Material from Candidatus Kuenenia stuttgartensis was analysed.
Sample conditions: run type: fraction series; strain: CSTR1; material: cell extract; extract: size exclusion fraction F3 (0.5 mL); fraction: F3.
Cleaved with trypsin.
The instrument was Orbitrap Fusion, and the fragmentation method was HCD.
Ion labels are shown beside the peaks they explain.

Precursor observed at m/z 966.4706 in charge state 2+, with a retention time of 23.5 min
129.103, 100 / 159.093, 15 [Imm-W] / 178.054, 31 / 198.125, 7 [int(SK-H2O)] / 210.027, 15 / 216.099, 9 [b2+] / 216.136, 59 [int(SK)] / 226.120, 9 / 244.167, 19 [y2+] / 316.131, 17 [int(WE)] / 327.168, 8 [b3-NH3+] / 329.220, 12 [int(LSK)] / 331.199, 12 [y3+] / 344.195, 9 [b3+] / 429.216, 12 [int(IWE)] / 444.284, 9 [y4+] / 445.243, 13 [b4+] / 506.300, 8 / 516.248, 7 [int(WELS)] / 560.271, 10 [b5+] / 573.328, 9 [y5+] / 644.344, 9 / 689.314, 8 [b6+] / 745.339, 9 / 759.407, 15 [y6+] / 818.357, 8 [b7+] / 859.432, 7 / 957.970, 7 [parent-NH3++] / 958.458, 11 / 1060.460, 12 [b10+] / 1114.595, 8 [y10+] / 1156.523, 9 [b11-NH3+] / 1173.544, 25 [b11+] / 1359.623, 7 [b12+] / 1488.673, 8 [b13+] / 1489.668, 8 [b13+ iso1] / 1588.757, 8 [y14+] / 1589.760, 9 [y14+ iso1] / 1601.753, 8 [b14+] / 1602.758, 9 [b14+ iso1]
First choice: TNKTDEEGNAIWELSKP
Probability: 99%
Mods: none | Formula: C83H130N22O31 | Monoisotopic mass: 1930.9272 Da | Mass error: -0.3 ppm | Explained intensity: 65% | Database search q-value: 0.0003 | Neutral mass: 1930.927 Da